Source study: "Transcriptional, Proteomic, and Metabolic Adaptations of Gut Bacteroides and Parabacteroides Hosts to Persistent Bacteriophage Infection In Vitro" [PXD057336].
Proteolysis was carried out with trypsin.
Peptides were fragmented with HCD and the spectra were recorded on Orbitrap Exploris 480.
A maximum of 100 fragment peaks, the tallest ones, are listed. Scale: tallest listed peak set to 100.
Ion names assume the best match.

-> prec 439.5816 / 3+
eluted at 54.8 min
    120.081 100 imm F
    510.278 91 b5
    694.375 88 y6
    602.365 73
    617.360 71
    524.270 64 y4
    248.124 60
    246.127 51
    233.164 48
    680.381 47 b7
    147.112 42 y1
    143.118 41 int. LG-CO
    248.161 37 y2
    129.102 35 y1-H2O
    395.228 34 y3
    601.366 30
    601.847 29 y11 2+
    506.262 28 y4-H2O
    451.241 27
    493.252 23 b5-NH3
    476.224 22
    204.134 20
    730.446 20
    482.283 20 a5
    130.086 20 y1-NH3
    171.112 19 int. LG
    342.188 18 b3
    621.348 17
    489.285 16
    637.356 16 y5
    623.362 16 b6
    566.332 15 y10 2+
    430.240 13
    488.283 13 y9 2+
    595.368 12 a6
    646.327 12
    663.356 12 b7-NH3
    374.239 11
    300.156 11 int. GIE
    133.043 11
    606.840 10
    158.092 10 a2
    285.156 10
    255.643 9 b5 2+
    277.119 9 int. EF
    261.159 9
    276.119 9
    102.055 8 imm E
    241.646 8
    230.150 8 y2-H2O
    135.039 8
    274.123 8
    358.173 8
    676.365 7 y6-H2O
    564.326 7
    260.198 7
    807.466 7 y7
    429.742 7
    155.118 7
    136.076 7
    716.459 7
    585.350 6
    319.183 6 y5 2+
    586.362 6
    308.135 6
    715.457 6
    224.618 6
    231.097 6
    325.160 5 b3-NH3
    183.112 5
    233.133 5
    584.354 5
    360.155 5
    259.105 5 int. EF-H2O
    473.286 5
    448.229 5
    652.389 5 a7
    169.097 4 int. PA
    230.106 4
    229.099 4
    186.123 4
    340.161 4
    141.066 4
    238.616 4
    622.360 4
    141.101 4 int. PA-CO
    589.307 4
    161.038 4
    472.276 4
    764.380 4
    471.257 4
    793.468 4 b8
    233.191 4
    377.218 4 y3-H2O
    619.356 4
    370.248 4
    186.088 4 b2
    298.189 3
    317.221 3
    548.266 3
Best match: NARPALGIEFTK - very strong
Modified residues: none | Formula: C59H97N17O17 | Error: -1.4 ppm | Share of listed intensity explained: 55% | Bond coverage: 10 of 11 | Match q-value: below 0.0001 | Precursor neutral mass: 1315.723 Da | Order not fixed by the main ion series: P4-A5